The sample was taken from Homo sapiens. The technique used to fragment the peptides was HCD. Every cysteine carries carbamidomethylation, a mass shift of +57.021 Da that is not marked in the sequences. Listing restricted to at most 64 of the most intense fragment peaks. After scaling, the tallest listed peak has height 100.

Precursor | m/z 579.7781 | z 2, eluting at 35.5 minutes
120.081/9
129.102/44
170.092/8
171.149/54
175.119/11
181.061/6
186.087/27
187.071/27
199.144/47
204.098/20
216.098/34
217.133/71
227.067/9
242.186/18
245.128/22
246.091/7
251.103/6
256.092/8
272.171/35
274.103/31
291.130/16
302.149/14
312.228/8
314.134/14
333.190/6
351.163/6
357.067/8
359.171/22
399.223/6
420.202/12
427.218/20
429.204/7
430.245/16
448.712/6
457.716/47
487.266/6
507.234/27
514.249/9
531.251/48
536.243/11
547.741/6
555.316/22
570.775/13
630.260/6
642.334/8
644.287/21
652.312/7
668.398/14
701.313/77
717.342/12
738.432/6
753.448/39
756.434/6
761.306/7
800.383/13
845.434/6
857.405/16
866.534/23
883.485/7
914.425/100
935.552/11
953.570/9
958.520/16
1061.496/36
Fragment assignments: y1 at 175.119; y4 at 420.202; y5 at 507.234; y6 at 644.287; y7 at 701.313; y7^2+ at 351.163; y8 at 800.383; y9 at 857.405; y9^2+ at 429.204; y10 at 914.425; y10^2+ at 457.716; y11 at 1061.496; y11^2+ at 531.251; b2 at 245.128; b3 at 302.149; b4 at 359.171; y6-NH3^2+ at 314.134; y10-H2O^2+ at 448.712; a2 at 217.133; parent-H2O^2+ at 570.775; internal-GMG at 246.091; imm F at 120.081
First choice: PFGGVGHSGMGR
Certainty: secure, 99%
Modified residues: none
Calculated mass: 1157.5400 Da
Error: +1.4 ppm
Share of listed intensity explained: 47%
Bond coverage: 9 of 11
Taxon: Homo sapiens
Precursor neutral mass: 1157.542 Da